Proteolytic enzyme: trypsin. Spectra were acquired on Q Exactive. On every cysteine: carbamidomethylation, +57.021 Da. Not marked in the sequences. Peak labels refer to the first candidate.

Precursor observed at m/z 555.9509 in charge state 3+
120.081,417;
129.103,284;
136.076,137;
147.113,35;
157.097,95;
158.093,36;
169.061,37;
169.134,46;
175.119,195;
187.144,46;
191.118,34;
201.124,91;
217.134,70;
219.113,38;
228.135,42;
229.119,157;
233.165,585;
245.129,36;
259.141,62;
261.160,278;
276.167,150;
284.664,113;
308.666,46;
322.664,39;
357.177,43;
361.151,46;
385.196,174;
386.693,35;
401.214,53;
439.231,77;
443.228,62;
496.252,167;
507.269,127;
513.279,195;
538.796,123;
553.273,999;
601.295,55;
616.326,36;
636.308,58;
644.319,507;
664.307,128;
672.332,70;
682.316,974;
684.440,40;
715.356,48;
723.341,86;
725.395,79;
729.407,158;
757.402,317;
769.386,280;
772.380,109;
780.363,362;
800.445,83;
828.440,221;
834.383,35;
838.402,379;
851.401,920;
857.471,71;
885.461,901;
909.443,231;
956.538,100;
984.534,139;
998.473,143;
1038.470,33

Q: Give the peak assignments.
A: 175.12 = y1 | 276.17 = y2 | 439.23 = y3 | 496.25 = y4 | 553.27 = y5 | 682.32 = y6 | 838.40 = y8 | 909.44 = y9 | 513.28 = b4 | 644.32 = b5 | 322.66 = b5²⁺ | 757.40 = b6 | 828.44 = b7 | 885.46 = b8 | 984.53 = b9 | 158.09 = y1-NH3 | 259.14 = y2-NH3 | 664.31 = y6-H2O | 616.33 = a5 | 729.41 = a6 | 800.45 = a7 | 857.47 = a8 | 956.54 = a9 | 129.10 = internal-GV-CO | 157.10 = internal-GV | 201.12 = internal-VE-CO | 217.13 = internal-MI-CO | 228.14 = internal-AGV | 229.12 = internal-VE | 245.13 = internal-MI | 357.18 = internal-AGVE | 136.08 = imm. Y

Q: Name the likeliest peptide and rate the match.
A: IRNEMIAGVEGGYTR
Certainty: confident
Competing matches: none
Probable co-eluting peptide: LFAGSEGFQR/2 at m/z 556.28, with 261.16 = b2 | 507.27 = y4 | 636.31 = y5 | 723.34 = y6 | 780.36 = y7 | 851.40 = y8 | 998.47 = y9